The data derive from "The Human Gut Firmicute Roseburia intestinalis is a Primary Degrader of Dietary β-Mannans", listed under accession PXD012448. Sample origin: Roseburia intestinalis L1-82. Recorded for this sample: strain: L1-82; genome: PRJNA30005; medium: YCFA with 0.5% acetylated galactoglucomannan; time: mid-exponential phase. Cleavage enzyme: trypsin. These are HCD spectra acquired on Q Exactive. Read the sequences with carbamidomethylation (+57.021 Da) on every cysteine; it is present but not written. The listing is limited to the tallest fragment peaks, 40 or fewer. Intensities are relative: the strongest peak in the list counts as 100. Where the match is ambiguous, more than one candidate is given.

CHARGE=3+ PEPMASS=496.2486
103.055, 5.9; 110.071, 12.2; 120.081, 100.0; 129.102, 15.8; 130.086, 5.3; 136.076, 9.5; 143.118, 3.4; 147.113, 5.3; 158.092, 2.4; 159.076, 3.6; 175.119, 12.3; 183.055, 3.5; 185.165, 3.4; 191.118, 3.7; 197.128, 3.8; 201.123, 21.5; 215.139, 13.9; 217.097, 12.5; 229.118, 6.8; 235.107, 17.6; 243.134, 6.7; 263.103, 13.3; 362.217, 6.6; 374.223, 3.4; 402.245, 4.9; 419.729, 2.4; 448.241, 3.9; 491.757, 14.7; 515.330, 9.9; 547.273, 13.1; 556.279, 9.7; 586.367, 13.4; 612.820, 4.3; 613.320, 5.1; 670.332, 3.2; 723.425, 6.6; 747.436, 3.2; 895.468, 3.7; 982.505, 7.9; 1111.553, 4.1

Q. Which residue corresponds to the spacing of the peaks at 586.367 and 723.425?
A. Measured gap 137.058 versus residue mass 137.059: a match to histidine (H).

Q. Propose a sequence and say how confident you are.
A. FDIESGDHALQVR
Estimated confidence: 0.99

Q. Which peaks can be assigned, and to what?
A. y1 +R 175.119, y3 +QV 402.245, y4 +L 515.330, y5 +A 586.367, y6 +H 723.425, y6++ 362.217, y7++ +D 419.729, y8 +G 895.468, y8++ 448.241, y9 +S 982.505, y9++ 491.757, y10 +E 1111.553, y10++ 556.279, y11++ +I 612.820, y12++ +D 670.332, b2 +FD 263.103, y1-NH3 158.092, y10-H2O++ 547.273, a2 235.107, DI-CO internal 201.123, IE-CO internal 215.139, DI internal 229.118, IE internal 243.134, immonium H 110.071, immonium F 120.081, y11++ isotope 613.320

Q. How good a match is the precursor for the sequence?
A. The expected m/z is 496.2477, making the error +1.9 ppm.

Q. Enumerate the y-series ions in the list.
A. y1, y3, y4, y5, y6, y7, y8, y9, y10, y11 and y12.

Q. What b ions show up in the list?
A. b2.

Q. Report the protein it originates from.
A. Uncharacterized protein (RIL182_02787, C7GEF1), residues 559 to 571.